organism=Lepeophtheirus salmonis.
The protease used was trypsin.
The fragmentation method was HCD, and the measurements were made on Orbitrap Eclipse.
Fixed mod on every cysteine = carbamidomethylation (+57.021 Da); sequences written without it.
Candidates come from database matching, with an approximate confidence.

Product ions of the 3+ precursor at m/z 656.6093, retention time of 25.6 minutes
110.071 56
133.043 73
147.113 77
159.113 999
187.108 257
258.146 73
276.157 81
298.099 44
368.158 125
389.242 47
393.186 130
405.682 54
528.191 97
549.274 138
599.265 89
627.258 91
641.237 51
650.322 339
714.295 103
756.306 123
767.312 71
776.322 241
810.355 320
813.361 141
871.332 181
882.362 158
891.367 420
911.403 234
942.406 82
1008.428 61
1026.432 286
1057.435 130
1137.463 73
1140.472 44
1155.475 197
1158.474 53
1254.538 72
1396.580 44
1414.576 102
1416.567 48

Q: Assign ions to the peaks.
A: 110.07 is imm H, 133.04 is imm C(cam), 147.11 is y1, 159.11 is a2, 187.11 is b2, 258.15 is y2-H2O, 276.16 is y2, 298.10 is internal HC, 368.16 is internal TEH, 389.24 is y3, 405.68 is y6++, 528.19 is internal TEHC, 549.27 is y4, 650.32 is y5, 714.30 is b6, 767.31 is y12-H2O++, 776.32 is y12++, 810.36 is y6, 813.36 is b7, 882.36 is y14-H2O++, 891.37 is y14++, 911.40 is y7, 942.41 is b8, 1008.43 is y8-H2O, 1026.43 is y8, 1057.44 is b9, 1137.46 is y9-H2O, 1140.47 is b10-H2O, 1155.48 is y9, 1158.47 is b10, 1254.54 is y10, 1414.58 is y11

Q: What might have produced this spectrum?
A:
  SVTEHCVEDTCTCLEK (confidence 0.99)

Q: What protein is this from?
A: (salmon louse) hypothetical protein (LSAA_262, A0A817FCE1), residues 2752 to 2767.